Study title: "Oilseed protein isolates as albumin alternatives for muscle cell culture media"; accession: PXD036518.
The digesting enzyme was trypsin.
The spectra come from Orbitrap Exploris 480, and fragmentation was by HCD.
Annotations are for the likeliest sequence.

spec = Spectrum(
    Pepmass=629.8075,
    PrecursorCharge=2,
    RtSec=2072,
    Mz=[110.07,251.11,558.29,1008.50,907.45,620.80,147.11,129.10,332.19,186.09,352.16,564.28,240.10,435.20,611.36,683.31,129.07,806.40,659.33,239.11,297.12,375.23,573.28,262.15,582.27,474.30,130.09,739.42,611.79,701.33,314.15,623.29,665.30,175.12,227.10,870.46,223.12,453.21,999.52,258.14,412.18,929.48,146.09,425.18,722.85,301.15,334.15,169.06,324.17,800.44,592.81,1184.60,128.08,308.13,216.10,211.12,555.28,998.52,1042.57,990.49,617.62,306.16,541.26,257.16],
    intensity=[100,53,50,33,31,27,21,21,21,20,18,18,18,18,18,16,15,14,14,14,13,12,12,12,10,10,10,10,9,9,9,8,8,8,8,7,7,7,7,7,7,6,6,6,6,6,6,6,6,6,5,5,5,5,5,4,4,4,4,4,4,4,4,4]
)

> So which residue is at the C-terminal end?
Lysine, K.

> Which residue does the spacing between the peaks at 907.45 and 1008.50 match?
Here the gap is 101.05, a match for threonine (T) with its residue mass of 101.05.

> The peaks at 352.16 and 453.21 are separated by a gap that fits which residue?
The residue matching the gap of 101.05 is threonine (T), residue mass 101.05.

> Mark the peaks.
110.07: imm H, 251.11: b2, 558.29: y5, 1008.50: y9, 907.45: y8, 620.80: parent-18^2, 147.11: y1, 129.10: y1-18, 332.19: y3, 186.09: int. GQ, 352.16: b3, 564.28: y10-18^2, 435.20: b4-18, 683.31: b6-18, 806.40: y7, 659.33: y6, 239.11: int. HT, 573.28: y10^2, 582.27: b5-18, 130.09: y1-17, 701.33: b6, 227.10: int. PE, 223.12: a2, 453.21: b4, 258.14: y2-17, 412.18: int. PEGQ, 334.15: b3-18, 324.17: a3, 211.12: int. HT-28, 990.49: y9-18, 541.26: y5-17, 257.16: y2-18

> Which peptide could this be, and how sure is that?
- (+42.01)-AHTTFTPEGQK (prob. 99%)

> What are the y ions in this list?
y1, y3, y5, y6, y7, y8, y9 and y10.